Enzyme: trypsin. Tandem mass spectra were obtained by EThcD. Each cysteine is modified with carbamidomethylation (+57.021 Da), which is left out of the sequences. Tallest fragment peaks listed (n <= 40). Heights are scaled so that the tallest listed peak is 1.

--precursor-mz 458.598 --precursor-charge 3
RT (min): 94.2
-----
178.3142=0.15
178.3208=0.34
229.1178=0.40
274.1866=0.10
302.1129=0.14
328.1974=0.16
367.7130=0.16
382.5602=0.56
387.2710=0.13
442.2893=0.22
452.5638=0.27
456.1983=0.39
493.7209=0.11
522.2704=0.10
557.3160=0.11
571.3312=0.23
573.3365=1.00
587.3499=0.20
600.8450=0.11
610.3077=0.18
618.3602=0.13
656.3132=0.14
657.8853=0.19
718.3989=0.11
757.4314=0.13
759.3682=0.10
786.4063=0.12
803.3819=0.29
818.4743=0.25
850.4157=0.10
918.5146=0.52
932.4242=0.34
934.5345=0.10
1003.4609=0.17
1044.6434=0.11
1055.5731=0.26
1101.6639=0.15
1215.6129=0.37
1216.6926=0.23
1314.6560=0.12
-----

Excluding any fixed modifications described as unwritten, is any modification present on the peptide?
No, nothing to report.

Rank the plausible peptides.
LDPFKVTLIGDR
Assignment confidence: very strong, 99%
Alternative assignments: none close

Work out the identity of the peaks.
| m/z | ion |
|---|---|
| 573.3365 | y5 |
| 382.5602 | y10(3+) |
| 557.3160 | z5 |
| 757.4314 | z7 +VT |
| 229.1178 | b2 +LD |
| 618.3602 | c5 |
| 818.4743 | c7 +VT |
| 1044.6434 | c9 +LI |
| 1101.6639 | c10 +G |
| 1216.6926 | c11 +D |